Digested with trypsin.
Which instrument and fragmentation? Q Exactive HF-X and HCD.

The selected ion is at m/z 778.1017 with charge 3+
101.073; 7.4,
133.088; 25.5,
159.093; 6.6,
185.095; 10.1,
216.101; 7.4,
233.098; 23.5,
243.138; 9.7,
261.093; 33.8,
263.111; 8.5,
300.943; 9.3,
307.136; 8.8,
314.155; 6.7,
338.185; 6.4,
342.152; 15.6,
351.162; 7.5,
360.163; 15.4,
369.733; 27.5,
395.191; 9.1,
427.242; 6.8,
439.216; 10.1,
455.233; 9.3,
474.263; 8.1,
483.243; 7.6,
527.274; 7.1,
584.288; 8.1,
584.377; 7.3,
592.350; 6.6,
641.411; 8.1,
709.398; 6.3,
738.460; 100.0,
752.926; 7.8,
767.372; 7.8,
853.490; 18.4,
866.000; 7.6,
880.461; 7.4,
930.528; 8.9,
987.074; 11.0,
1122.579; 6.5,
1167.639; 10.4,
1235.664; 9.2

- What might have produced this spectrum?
  EMVLELISHLSQVDPGPINIK (confident, 99%)

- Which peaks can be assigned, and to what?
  {"584.377": "y5+", "641.411": "y6+", "738.460": "y7+", "369.733": "y7++", "853.490": "y8+", "427.242": "y8++", "1167.639": "y11+", "709.398": "y13++", "752.926": "y14++", "866.000": "y16++", "930.528": "y17++", "987.074": "y18++", "261.093": "b2+", "360.163": "b3+", "342.152": "b3-H2O+", "455.233": "b4-H2O+", "584.288": "b5-H2O+", "233.098": "a2+", "216.101": "int SQ", "243.138": "int LE", "338.185": "int ISH", "592.350": "int PGPINI", "101.073": "immonium Q"}

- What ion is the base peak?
  The ion observed at m/z 738.460 is y7+. It represents the last 7 residues (PGPINIK), charge 1+.

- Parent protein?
  Oleate hydratase (C122C_0395, A0ABM9V284, Leuconostoc gasicomitatum), residues 439 to 459; number of other genes with the same peptide: 1.

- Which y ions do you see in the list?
  y5, y6, y7, y8, y11, y13, y14, y16, y17 and y18.

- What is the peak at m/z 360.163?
  m/z 360.163 is assigned as b3+, that is, the first 3 residues (EMV), charge 1+.